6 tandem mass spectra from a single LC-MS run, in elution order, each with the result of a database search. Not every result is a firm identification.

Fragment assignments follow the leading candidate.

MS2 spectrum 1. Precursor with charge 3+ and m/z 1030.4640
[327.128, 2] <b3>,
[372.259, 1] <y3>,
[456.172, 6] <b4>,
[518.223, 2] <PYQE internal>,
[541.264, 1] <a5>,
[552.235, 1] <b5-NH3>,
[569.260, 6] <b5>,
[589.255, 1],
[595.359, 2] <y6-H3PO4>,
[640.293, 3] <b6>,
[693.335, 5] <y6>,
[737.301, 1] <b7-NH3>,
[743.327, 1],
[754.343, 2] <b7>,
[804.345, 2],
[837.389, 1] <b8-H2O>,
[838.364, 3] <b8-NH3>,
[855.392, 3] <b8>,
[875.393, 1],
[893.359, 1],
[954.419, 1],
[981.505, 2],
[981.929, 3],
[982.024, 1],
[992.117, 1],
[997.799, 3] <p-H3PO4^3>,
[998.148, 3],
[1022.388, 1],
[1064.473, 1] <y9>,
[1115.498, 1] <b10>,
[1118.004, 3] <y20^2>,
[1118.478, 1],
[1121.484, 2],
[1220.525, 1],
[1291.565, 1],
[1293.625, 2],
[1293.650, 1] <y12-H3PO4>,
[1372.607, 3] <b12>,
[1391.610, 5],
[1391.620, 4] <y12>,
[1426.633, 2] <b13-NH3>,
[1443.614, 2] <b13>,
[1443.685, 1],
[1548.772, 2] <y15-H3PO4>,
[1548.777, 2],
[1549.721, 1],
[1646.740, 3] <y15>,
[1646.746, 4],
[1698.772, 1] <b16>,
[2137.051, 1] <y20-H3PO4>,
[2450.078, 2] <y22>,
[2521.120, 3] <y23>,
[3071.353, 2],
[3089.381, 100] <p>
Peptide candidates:
- PDNEIANTPYQEAPSAPETNQEPGS[Phospho]PKK | 0.90
Mass error: +1.3 ppm
Backbone bonds with an ion: 13 of 27
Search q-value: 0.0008
Stretches of unproven order: P1-N3, P9-Y10, Q11-E12, P14-A16, P17-T19, N20-E22, P23-S25, P26-K28

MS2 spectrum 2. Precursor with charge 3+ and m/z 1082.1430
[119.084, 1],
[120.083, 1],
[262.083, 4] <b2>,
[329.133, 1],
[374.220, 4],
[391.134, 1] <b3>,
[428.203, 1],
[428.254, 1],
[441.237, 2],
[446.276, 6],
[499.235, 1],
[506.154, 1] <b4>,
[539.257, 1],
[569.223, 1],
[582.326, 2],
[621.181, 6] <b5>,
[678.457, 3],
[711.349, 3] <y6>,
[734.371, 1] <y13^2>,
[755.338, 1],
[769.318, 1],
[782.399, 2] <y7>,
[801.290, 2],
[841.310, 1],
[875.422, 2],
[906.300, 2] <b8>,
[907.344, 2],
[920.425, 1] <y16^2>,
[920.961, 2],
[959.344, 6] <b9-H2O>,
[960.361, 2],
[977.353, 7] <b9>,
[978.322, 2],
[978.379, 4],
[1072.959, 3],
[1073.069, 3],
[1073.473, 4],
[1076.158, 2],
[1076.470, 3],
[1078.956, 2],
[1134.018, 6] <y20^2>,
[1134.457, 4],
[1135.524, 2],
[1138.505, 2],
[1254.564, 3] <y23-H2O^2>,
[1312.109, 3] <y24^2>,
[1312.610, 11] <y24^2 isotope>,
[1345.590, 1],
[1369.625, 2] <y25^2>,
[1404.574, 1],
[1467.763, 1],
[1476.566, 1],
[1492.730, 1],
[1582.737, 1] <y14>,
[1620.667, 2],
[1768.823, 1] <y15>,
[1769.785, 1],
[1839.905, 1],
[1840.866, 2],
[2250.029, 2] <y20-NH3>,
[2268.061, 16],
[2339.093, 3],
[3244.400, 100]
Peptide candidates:
- TC[Carbamidomethyl]EDDPTSAPC[Carbamidomethyl]AVAWDNVEELTAEAAHQR picked at isotope +1 | 0.90
Backbone bonds with an ion: 12 of 28
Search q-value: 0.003
Stretches of unproven order: T1-C2, P6-S8, P10-V13, N17-T22, E24-R29

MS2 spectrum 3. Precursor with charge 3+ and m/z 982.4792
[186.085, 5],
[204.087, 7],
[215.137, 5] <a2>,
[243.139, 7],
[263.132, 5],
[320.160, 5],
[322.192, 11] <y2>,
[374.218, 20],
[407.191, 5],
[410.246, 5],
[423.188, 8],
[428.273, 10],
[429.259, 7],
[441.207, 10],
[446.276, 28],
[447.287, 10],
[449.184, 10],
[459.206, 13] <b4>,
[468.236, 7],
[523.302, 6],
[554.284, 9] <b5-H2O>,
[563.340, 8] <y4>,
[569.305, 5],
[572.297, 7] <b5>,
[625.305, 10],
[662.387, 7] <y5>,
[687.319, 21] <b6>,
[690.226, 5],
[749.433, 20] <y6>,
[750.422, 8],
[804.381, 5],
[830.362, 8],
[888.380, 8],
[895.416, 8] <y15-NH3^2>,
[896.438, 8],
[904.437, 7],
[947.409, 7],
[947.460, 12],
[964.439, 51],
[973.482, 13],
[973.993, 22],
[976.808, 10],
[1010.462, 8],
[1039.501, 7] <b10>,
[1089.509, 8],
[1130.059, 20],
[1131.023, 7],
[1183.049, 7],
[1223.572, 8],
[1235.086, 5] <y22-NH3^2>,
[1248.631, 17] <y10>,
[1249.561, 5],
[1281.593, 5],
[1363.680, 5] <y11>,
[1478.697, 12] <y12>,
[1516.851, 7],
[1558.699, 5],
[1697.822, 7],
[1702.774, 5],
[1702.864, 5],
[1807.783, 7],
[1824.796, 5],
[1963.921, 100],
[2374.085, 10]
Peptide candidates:
- EIDTIDPPSAVAEQDDPDTWSVQLFR picked at isotope +1 | 0.85
- other | 0.15
Backbone bonds with an ion: 11 of 25
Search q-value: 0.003
Stretches of unproven order: E1-T4, P7-A10, V11-Q14, P17-W20, Q23-L24, F25-R26

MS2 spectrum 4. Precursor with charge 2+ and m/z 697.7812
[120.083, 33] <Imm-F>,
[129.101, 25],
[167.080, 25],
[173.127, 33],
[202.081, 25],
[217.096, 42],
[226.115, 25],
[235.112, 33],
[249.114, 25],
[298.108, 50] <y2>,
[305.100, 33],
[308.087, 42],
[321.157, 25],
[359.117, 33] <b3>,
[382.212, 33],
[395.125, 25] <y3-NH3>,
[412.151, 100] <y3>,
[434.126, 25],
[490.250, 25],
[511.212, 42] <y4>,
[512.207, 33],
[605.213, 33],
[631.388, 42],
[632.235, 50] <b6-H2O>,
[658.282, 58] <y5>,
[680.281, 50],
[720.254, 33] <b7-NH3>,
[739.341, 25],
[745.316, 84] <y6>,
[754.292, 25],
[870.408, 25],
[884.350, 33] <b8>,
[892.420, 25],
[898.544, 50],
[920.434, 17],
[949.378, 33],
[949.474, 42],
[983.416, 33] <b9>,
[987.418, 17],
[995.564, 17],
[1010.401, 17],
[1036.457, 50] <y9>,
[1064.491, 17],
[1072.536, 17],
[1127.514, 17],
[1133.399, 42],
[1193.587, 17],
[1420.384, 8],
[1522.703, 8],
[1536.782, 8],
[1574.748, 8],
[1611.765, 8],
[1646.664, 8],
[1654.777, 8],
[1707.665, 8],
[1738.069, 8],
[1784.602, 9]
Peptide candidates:
- DENSGFSFVNC[Trioxidation]K | 0.65
- other | 0.35

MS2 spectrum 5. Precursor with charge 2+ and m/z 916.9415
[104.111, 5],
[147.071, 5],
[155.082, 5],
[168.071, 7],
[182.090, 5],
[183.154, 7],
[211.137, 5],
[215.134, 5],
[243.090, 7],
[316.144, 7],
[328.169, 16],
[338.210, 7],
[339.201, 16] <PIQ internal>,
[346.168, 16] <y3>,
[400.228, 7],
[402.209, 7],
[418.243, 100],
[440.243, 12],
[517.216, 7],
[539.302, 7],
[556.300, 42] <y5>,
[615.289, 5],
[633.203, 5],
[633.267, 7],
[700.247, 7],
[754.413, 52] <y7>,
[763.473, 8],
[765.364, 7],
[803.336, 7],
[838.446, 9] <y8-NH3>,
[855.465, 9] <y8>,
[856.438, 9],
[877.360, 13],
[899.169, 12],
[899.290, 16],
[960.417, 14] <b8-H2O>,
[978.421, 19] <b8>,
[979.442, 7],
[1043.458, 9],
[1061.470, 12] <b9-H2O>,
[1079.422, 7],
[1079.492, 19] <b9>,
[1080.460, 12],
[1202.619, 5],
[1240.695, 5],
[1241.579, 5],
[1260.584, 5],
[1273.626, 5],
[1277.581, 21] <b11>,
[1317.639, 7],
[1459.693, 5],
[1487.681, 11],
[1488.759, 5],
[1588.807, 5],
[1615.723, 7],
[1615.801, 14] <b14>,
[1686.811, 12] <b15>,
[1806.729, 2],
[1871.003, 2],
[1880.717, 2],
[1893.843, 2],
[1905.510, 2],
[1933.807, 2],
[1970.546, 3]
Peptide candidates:
- DVTFHNYTTPTPIQAQ | 0.80
- other | 0.20

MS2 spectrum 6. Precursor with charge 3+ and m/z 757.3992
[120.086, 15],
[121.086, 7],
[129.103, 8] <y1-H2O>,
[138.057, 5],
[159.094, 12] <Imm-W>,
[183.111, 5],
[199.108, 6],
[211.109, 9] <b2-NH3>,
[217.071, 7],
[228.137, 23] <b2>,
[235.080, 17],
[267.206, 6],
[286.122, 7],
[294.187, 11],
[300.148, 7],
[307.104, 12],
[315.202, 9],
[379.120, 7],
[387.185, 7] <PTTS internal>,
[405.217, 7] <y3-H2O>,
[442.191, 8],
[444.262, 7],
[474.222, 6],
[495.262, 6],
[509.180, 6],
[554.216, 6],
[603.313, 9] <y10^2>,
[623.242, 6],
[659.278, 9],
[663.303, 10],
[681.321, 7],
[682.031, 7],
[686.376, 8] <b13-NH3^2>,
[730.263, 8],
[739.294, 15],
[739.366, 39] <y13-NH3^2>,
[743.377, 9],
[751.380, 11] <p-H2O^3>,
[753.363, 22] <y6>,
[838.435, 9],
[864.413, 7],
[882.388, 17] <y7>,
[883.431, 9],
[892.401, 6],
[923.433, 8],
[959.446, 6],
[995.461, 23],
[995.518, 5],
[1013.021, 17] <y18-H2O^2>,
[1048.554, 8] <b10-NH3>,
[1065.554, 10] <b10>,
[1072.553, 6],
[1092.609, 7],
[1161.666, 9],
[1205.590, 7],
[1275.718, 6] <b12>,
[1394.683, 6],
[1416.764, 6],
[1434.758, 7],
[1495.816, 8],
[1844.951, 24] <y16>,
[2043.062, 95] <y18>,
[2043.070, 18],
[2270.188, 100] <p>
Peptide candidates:
- LNPTPRPTTSPLLEGSWEFK | 0.85
- other | 0.15
Mass error: +0.7 ppm
Backbone bonds with an ion: 6 of 19
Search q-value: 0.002
Stretches of unproven order: L1-N2, P3-T4, P5-S10, P11-L12, G15-K20

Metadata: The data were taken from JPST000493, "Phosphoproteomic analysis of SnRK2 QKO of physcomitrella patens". The study looks for phosphoproteins that act downstream of SnRK2 protein kinases in abscisic acid (ABA) signalling in the moss Physcomitrella patens. Phosphoproteomes of a SnRK2 quadruple knockout mutant were measured by label-free LC-MS/MS, presumably alongside wild type. Phosphopeptide analysis by LC-MS/MS on a TripleTOF 5600; identification with Mascot and label-free quantification with Skyline. Experimental condition: organism: Physcomitrella patens. The peptides result from digestion with trypsin. The peptides were measured on TripleTOF 5600.